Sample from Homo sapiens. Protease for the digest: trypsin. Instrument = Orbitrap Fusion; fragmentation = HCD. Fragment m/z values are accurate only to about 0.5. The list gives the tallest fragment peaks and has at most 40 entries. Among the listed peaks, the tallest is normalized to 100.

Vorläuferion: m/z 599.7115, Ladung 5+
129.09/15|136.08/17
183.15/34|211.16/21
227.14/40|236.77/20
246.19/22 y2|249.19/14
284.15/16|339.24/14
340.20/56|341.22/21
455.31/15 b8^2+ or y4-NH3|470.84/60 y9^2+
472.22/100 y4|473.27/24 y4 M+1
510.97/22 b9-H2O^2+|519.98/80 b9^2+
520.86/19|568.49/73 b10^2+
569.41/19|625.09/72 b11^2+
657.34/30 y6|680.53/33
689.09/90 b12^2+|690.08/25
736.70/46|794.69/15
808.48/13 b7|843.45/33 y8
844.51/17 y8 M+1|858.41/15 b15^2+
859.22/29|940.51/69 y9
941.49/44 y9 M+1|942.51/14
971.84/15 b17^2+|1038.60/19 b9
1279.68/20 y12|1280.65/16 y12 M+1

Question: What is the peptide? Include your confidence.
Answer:
- KERGHTVTEPIQPLEPELPGEGQPEAR 99%

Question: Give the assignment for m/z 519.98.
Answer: m/z 519.98, ion b9^2+, the first 9 residues (KERGHTVTE), charge 2+.

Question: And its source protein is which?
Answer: DNA-directed RNA polymerase I subunit RPA34 (POLR1G, O15446), residues 428 to 454.

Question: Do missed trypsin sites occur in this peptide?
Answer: It contains 2, located after K1 and R3.

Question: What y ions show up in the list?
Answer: y2, y4, y6, y8, y9 and y12.